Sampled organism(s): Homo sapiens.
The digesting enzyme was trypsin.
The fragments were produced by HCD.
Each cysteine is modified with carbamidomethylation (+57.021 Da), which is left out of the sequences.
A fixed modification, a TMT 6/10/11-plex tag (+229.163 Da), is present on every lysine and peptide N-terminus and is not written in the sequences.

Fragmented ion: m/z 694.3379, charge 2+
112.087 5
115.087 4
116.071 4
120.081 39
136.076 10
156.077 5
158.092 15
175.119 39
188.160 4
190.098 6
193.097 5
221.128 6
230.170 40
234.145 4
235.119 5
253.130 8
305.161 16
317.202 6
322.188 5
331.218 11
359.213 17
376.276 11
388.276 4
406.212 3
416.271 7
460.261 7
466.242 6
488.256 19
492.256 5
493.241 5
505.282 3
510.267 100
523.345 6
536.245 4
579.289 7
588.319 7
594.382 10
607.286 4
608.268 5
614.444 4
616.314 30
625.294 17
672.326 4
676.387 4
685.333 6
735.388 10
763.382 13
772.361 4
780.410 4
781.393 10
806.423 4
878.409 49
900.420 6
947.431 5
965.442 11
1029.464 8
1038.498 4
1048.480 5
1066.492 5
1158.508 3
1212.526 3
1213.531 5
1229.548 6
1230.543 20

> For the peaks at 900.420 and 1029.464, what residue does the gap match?
Gap: 129.044 | Match: glutamate (E) | Residue mass: 129.043

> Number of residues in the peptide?
9 residues.

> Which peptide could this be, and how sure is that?
#1 EEQFN(deam)STFR: high, 99%

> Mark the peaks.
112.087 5 imm(R-NH3)
115.087 4 none
116.071 4 none
120.081 39 imm(F)
136.076 10 none
156.077 5 none
158.092 15 y1-NH3
175.119 39 y1
188.160 4 none
190.098 6 none
193.097 5 none
221.128 6 none
230.170 40 intact tag
234.145 4 none
235.119 5 none
253.130 8 none
305.161 16 y2-NH3
317.202 6 none
322.188 5 y2
331.218 11 a1
359.213 17 b1
376.276 11 none
388.276 4 none
406.212 3 y3-NH3
416.271 7 none
460.261 7 a2
466.242 6 none
488.256 19 b2
492.256 5 y4-H2O
493.241 5 y4-NH3
505.282 3 none
510.267 100 y4
523.345 6 none
536.245 4 none
579.289 7 none
588.319 7 a3
594.382 10 none
607.286 4 y5-H2O
608.268 5 y5-NH3
614.444 4 none
616.314 30 b3
625.294 17 y5
672.326 4 none
676.387 4 none
685.333 6 p-H2O++
735.388 10 a4
763.382 13 b4
772.361 4 y6
780.410 4 none
781.393 10 none
806.423 4 none
878.409 49 b5
900.420 6 y7
947.431 5 b6-H2O
965.442 11 b6
1029.464 8 y8
1038.498 4 a7
1048.480 5 b7-H2O
1066.492 5 b7
1158.508 3 none
1212.526 3 none
1213.531 5 none
1229.548 6 none
1230.543 20 none

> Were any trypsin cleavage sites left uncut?
No.

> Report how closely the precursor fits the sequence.
m/z (calc) = 694.3382; error = -0.4 ppm.

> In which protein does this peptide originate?
Immunoglobulin heavy constant gamma 2 (IGHG2, P01859), residues 172 to 180.

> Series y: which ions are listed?
y1, y2, y4, y5, y6, y7 and y8.